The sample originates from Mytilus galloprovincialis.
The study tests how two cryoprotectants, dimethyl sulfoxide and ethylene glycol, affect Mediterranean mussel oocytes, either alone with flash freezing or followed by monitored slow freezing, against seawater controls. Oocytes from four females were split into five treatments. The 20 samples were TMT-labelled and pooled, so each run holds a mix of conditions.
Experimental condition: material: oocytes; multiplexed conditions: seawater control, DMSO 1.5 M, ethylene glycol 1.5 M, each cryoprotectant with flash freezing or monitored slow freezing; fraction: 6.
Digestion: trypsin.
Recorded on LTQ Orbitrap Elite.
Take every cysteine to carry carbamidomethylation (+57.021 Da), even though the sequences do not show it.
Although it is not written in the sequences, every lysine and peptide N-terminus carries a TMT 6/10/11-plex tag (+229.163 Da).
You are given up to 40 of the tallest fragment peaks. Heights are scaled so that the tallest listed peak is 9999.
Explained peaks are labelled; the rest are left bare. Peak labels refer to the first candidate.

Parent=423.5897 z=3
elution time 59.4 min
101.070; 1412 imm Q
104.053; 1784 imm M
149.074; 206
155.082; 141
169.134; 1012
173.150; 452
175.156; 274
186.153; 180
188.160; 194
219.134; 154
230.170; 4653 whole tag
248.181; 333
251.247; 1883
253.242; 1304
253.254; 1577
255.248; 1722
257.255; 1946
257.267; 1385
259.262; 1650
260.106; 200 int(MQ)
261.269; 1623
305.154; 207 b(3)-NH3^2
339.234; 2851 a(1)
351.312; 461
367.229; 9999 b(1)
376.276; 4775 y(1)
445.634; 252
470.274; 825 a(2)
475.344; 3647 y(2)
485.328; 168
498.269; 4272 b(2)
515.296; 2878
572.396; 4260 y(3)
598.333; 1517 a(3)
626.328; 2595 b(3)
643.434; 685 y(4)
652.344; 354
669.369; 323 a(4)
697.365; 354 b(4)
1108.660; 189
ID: HMQAPVK (0.99)
Precursor mass error: -0.3 ppm
Explained intensity: 69%
Backbone bonds with an ion: 6 of 6
Protein match: Uncharacterized protein (MGAL_10B016697, A0A8B6FPE6)
Observed mass: 1267.747 Da
Order not shown by the fragments: none